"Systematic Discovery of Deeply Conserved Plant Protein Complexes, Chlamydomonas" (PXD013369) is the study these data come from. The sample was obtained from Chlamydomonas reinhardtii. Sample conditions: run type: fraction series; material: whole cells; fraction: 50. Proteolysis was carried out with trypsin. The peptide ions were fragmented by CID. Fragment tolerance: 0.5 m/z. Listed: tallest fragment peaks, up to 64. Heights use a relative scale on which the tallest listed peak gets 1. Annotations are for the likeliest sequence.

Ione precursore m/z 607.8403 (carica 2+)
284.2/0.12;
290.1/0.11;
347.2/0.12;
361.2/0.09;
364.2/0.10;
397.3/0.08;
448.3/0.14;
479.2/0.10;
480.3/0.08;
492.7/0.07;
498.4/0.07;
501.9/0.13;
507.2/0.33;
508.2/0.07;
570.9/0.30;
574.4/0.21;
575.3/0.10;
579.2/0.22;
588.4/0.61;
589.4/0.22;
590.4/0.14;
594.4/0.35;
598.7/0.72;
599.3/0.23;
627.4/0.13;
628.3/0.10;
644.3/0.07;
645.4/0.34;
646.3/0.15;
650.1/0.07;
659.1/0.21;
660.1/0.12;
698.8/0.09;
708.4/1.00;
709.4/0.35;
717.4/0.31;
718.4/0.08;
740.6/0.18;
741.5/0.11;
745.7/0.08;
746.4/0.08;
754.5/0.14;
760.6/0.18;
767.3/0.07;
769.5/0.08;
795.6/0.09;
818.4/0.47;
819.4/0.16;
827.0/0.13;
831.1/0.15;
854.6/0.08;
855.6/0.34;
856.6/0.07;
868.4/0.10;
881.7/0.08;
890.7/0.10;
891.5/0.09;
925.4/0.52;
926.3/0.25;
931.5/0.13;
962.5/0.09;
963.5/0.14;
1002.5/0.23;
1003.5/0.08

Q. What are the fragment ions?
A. y5 = 588.4; y6 = 717.4; y7 = 818.4; y8 = 931.5; y9 = 1002.5; y9^2 = 501.9; b3 = 284.2; b4 = 397.3; b5 = 498.4; b6 = 627.4; precursor-H2O^2 = 598.7; y5+i = 589.4; y6+i = 718.4; y7+i = 819.4; y9+i = 1003.5

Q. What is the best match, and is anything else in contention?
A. VLALTEPQTSR (0.99)

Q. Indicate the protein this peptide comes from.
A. Inositol-1-monophosphatase (CHLRE_02g085900v5, A8I8K4), residues 292 to 302.

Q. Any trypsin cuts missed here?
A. Zero missed sites.